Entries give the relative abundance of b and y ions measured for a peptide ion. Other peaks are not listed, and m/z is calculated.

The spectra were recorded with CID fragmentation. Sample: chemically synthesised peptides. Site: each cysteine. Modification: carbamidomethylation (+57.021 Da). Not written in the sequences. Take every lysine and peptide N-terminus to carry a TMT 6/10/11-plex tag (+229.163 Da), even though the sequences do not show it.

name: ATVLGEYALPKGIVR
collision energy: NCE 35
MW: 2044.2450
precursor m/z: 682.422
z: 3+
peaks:
1431.852|6 y11
1245.788|2 y9
1147.656|17 b9
1082.725|8 y8
1034.572|38 b8
1011.688|10 y7
963.535|17 b7
936.074|92 b14++
898.604|81 y6
886.540|33 b13++
873.030|58 y14++
829.998|15 b12++
822.506|19 y13++
801.551|42 y5
800.472|100 b6
772.972|33 y12++
716.430|29 y11++
687.919|6 y10++
671.429|33 b5
623.398|79 y9++
614.407|48 b4
541.866|15 y8++
506.347|31 y7++
501.323|21 b3
449.805|38 y6++
444.293|10 y4
402.255|15 b2
387.271|2 y3
301.207|12 b1
274.187|2 y2

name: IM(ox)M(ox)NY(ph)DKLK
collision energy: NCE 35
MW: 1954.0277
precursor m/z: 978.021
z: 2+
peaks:
1612.788|3 y8
1579.767|6 b8
1466.682|3 b7
1465.753|4 y7
1318.717|5 y6
1204.674|3 y5
1109.425|42 b6
961.645|6 y4
846.618|95 y3
806.898|100 y8++
790.387|6 b8++
751.368|2 b4
733.845|3 b7++
637.325|3 b3
490.290|6 b2
489.360|6 y2
376.276|12 y1
343.254|6 b1

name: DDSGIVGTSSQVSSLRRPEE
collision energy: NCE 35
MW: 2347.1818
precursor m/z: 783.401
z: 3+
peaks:
1276.622|4 b11
1148.563|3 b10
1072.575|1 y9
1061.531|4 b9
1002.503|39 y19++
988.024|4 b17++
974.499|13 b8
973.506|4 y8
944.990|100 y18++
909.973|10 b16++
901.474|16 y17++
886.474|3 y7
873.452|19 b7
816.430|43 b6
799.442|1 y6
766.887|9 y14++
738.376|4 y13++
717.362|52 b5
686.358|3 y5
644.336|6 y11++
604.278|19 b4
600.820|4 y10++
547.256|4 b3
536.791|1 y9++
530.257|9 y4
487.257|6 y8++
460.224|32 b2
400.225|1 y6++
374.156|3 y3
345.197|13 b1

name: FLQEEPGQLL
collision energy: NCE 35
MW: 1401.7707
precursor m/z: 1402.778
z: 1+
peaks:
1271.683|50 b9
1158.599|48 b8
1030.541|7 b7
1026.547|2 y9
973.519|4 b6
876.466|100 b5
747.424|38 b4
618.381|18 b3
527.319|4 y5
490.323|8 b2

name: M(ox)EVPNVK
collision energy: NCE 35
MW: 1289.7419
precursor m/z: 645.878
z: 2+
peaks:
915.481|16 b6
914.551|13 y6
816.412|3 b5
785.508|26 y5
686.440|100 y4
605.317|68 b3
506.248|24 b2
475.344|5 y2
377.206|11 b1
376.276|21 y1